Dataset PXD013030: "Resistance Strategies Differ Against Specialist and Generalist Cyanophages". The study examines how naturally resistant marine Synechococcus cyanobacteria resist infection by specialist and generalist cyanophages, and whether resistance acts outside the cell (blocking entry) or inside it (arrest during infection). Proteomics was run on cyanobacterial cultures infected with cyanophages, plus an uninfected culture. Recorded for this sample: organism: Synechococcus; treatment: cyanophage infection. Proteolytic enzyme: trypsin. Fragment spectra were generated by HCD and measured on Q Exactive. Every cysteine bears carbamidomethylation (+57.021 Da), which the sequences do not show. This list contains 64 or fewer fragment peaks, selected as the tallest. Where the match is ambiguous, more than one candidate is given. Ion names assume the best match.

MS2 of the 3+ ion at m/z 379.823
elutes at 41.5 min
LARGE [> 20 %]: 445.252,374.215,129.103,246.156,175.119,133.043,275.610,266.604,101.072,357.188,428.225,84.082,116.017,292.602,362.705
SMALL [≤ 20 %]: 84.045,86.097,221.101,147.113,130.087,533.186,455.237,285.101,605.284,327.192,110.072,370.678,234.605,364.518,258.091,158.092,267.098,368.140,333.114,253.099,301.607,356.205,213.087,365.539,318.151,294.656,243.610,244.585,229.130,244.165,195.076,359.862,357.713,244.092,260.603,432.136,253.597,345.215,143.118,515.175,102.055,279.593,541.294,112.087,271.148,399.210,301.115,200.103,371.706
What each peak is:
175.119	y_1 +R
246.156	y_2 +A
374.215	y_3 +Q
445.252	y_4 +A
605.284	y_5 +C
285.101	b_2 +M[+15.9949]H
432.136	b_3 +M[+15.9949]
533.186	b_4 +T
267.098	b_4++
158.092	y_1-NH3
229.130	y_2-NH3
356.205	y_3-H2O
357.188	y_3-NH3
428.225	y_4-NH3
221.101	b_2-CH4SO
368.140	b_3-CH4SO
515.175	b_4-H2O
258.091	b_4-H2O++
200.103	internal AQ
84.045	Q-NH3 immonium
101.072	Q immonium
110.072	H immonium
112.087	R-NH3 immonium
133.043	C(cam) immonium
Best match: M[+15.9949]HM[+15.9949]TCAQAR (fairly high, 90%)
Modified residues: oxidation on M1 and oxidation on M3
Formula: C42H72N16O15S3
Intensity explained: 53%
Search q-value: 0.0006
Neutral mass: 1136.447 Da